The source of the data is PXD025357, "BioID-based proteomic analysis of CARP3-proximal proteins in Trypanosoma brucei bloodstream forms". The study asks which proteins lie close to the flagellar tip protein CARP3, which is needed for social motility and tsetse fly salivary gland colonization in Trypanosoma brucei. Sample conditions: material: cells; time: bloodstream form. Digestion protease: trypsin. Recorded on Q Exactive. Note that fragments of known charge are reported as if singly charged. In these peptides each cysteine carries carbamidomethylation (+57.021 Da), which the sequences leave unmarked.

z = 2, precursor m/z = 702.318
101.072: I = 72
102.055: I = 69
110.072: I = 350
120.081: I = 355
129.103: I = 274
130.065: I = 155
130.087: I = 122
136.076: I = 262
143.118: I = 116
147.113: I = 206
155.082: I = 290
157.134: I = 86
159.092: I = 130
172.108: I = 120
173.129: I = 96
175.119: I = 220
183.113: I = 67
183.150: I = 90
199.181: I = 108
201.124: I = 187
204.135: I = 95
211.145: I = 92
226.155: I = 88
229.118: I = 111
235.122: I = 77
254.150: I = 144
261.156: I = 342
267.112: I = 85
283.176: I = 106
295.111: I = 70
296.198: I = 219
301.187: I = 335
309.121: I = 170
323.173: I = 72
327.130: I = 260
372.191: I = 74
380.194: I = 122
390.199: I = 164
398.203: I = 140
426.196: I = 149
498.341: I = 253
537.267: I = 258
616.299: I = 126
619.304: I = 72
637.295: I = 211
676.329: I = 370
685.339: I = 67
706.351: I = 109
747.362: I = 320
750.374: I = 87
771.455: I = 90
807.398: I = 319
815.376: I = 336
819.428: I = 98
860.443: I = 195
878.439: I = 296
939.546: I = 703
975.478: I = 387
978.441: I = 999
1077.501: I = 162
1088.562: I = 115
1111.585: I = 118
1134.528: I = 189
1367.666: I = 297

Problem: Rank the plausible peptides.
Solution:
* DGPGVYMFFEGGK: high, 99%

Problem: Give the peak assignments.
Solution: {"102.055": "E immonium", "120.081": "F immonium", "129.103": "y1-H2O", "130.087": "y1-NH3", "136.076": "Y immonium", "147.113": "y1", "204.135": "y2", "254.150": "internal PGV", "261.156": "y3", "309.121": "b4-H2O", "327.130": "b4", "372.191": "y4-H2O", "390.199": "y4", "398.203": "a5", "426.196": "b5", "537.267": "y5", "616.299": "y11^2", "815.376": "y7", "978.441": "y8", "1077.501": "y9", "1134.528": "y10"}